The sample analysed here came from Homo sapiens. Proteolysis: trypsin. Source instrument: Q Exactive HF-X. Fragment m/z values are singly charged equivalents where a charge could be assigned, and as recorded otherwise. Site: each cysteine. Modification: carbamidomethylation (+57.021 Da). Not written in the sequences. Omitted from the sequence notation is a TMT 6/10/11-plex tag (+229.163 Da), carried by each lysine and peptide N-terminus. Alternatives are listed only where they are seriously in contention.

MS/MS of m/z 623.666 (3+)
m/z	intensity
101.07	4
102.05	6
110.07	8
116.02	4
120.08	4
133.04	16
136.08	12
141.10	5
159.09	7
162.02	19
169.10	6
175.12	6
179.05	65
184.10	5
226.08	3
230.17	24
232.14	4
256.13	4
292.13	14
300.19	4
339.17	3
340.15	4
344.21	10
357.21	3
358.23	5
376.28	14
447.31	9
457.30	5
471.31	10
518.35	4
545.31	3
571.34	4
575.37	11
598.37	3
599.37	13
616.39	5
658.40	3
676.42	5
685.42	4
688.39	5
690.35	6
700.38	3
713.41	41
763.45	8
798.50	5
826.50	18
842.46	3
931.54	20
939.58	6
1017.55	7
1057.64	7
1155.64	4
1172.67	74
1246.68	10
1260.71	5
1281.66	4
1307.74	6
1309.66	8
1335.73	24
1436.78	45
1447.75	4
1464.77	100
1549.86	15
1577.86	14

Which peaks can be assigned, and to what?
y1 +C (179.05), y2 +L (292.13), b1 +N (344.21), b2 +L (457.30), b3 +N (571.34), b4 +E (700.38), b5 +K (1057.64), b6 +D (1172.67), b7 +Y (1335.73), b8 +E (1464.77), b9 +L (1577.86), b6-17 (1155.64), b8-17 (1447.75), a7 (1307.74), a8 (1436.78), a9 (1549.86), immonium E (102.05), immonium C(cam) (133.04), immonium Y (136.08), tag ion (230.17)

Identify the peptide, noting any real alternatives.
NLNEKDYELLC (firm, 99%)